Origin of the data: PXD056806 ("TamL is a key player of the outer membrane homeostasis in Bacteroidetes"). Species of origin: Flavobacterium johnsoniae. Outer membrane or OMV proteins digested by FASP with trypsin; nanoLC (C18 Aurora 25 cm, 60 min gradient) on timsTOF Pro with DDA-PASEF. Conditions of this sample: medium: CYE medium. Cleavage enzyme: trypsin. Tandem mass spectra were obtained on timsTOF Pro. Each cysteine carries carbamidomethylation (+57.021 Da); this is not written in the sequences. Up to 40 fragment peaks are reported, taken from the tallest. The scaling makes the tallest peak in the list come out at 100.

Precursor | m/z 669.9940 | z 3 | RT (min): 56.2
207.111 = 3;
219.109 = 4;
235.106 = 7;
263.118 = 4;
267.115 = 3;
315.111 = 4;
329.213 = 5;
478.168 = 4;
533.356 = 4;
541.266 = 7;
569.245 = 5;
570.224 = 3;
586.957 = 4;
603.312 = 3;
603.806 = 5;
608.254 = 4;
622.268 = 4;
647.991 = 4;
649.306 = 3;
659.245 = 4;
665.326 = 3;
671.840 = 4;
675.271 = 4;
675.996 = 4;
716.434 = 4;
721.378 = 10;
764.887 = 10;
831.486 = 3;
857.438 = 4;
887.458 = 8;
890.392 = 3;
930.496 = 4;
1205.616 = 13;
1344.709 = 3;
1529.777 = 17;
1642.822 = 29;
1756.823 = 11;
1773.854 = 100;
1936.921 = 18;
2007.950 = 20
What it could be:
* AYMNSVHPDYNNAIASLK (0.90)
Mods: none
Organism: Flavobacterium johnsoniae
Residues the ladder does not order: P8-N11, N12-K18
Peak identities: a2 at 207.111; b2 at 235.106; y3-H2O at 329.213; y11++ at 603.312; y12++ at 671.840; int. PDYNNA at 675.271; y7 at 716.434; y13++ at 721.378; y14++ at 764.887; y11 at 1205.616; y15 at 1642.822; y16-NH3 at 1756.823; y16 at 1773.854; y17 at 1936.921; precursor at 2007.950